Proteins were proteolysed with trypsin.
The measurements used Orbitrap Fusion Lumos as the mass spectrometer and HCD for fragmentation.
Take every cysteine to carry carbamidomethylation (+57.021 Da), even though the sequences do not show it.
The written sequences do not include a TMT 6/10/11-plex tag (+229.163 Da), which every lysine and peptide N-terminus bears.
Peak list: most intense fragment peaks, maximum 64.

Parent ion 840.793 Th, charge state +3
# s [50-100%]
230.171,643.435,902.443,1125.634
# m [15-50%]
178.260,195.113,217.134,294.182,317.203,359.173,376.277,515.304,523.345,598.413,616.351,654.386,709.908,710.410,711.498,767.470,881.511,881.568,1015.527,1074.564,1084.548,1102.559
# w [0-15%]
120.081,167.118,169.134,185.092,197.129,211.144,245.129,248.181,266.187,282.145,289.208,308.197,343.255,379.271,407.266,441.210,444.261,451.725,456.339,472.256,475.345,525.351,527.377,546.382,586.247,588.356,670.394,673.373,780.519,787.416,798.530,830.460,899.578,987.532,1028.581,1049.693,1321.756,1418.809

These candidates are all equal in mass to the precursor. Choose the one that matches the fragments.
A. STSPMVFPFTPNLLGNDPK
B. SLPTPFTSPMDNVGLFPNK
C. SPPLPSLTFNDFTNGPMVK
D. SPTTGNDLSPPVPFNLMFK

Answer: D (SPTTGNDLSPPVPFNLMFK).

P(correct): 99%
Marked peaks:
120.081  immonium F
167.118  PP-28 internal
169.134  PV-28 internal
185.092  SP internal
195.113  PP internal
197.129  PV internal
217.134  PF-28 internal
230.171  whole tag
245.129  PF internal
282.145  SPP internal
289.208  a1
294.182  PPV internal
317.203  b1
359.173  PFN internal
376.277  y1
472.256  PFNL internal
515.304  b3
523.345  y2
586.247  PTTGND internal
588.356  a4
616.351  b4
654.386  y3
673.373  b5
709.908  y10(2+)
710.410  y10(2+) M+1
767.470  y4
787.416  b6
881.511  y5
902.443  b7
987.532  a8
1015.527  b8
1028.581  y6
1074.564  a9
1084.548  b9-18
1102.559  b9
1125.634  y7
1321.756  y9
1418.809  y10